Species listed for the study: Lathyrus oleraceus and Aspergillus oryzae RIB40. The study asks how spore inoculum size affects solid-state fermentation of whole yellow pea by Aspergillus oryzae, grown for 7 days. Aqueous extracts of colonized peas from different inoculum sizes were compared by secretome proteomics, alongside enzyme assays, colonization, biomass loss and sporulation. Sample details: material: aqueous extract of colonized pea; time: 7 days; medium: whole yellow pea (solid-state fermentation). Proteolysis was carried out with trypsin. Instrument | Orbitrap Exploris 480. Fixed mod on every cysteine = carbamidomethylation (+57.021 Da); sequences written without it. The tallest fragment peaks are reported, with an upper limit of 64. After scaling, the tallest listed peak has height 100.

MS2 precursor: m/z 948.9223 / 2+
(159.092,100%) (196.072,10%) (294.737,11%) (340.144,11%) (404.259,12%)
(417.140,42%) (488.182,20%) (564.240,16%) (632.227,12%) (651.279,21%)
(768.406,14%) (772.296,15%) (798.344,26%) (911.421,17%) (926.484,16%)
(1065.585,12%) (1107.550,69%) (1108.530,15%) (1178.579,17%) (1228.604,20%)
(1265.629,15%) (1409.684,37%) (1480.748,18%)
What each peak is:
| m/z | ion |
|---|---|
| 340.144 | y3 |
| 564.240 | y5 |
| 651.279 | y6 |
| 798.344 | y7 |
| 911.421 | y8 |
| 1107.550 | y10 |
| 1178.579 | y11 |
| 1265.629 | y12 |
| 1409.684 | y14 |
| 417.140 | b3 |
| 488.182 | b4 |
| 632.227 | b6 |
| 772.296 | b8-H2O |
| 159.092 | imm. W |
Hits:
1. DDWAGSSAPVIFSHSSAY (99%)
Mods: none
Chemical formula: C85H117N21O29
Calculated mass: 1895.8326 Da
Cleavages seen: 10 of 17
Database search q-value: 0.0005
Stretches of unproven order: D1-W3, G5-S6, P9-V10, H14-S15, S16-Y18